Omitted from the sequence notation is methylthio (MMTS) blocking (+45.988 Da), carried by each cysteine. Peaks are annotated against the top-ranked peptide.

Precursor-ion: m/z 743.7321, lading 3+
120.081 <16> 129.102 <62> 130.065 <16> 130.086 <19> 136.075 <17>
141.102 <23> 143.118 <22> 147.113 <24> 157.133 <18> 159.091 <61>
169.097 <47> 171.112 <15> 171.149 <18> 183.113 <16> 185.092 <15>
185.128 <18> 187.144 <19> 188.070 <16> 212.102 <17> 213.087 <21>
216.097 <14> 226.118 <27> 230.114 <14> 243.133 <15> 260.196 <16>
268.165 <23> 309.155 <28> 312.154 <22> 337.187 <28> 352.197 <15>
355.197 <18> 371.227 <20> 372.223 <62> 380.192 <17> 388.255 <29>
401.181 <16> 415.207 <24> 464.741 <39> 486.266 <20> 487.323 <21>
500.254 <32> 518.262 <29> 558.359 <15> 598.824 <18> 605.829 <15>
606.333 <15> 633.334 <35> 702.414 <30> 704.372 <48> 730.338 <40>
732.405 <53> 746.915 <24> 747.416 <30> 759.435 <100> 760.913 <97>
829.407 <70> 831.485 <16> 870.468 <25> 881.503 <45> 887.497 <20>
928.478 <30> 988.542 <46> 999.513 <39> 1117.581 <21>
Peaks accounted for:
- 147.113: y1
- 260.196: y2
- 388.255: y3
- 487.323: y4
- 558.359: y5
- 702.414: y7
- 759.435: y8
- 887.497: y9
- 988.542: y10
- 1117.581: y11
- 169.097: b2
- 268.165: b3
- 355.197: b4
- 518.262: b5
- 730.338: b7
- 829.407: b8
- 928.478: b9
- 999.513: b10
- 129.102: y1-H2O
- 130.086: y1-NH3
- 371.227: y3-NH3
- 870.468: y9-NH3
- 337.187: b4-H2O
- 500.254: b5-H2O
- 141.102: a2
- 143.118: int. AV-CO
- 157.133: int. AL-CO
- 171.112: int. AV
- 185.092: int. PD-CO
- 185.128: int. AL
- 212.102: int. TQ-H2O
- 213.087: int. PD
- 216.097: int. GSA
- 230.114: int. TQ
- 243.133: int. LE
- 312.154: int. PDV
- 136.075: immonium Y
Top candidate: PAVSYPDVVALETQGGSAVQLK - 99%
Modifications: none; Formula: C99H161N25O33; Theoretical neutral mass: 2228.1689 Da; Precursor error: +2.5 ppm; Explained intensity: 56%; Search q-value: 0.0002; Measured neutral mass: 2228.174 Da

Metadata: Sample organism: Marchantia polymorpha. Protein digestion was performed with trypsin. Note that the data were acquired on Orbitrap Exploris 480 with HCD fragmentation.